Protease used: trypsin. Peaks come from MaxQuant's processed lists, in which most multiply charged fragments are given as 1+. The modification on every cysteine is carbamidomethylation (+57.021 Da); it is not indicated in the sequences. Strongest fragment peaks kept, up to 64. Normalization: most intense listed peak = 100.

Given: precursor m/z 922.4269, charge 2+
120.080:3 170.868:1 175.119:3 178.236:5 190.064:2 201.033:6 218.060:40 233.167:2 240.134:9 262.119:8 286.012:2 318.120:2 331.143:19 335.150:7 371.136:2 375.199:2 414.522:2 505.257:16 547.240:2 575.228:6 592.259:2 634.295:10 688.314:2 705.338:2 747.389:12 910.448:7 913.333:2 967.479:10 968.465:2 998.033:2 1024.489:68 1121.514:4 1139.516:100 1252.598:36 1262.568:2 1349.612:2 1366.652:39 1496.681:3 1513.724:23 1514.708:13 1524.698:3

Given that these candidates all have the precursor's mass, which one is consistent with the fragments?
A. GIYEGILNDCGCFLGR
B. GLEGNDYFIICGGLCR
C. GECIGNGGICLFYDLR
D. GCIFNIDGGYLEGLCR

D fits best. How many b and y ions does each candidate match? 1 for A, 3 for B, 1 for C and 16 for D.

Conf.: 99%
Fragment assignments: 120.080 imm F; 175.119 y1; 190.064 a2; 218.060 b2; 262.119 int FN; 318.120 y2-NH3; 331.143 b3; 335.150 y2; 505.257 y4; 575.228 b5-NH3; 592.259 b5; 634.295 y5; 688.314 b6-NH3; 705.338 b6; 747.389 y6; 910.448 y7; 967.479 y8; 1024.489 y9; 1121.514 y10-H2O; 1139.516 y10; 1252.598 y11; 1349.612 y12-NH3; 1366.652 y12; 1496.681 y13-NH3; 1513.724 y13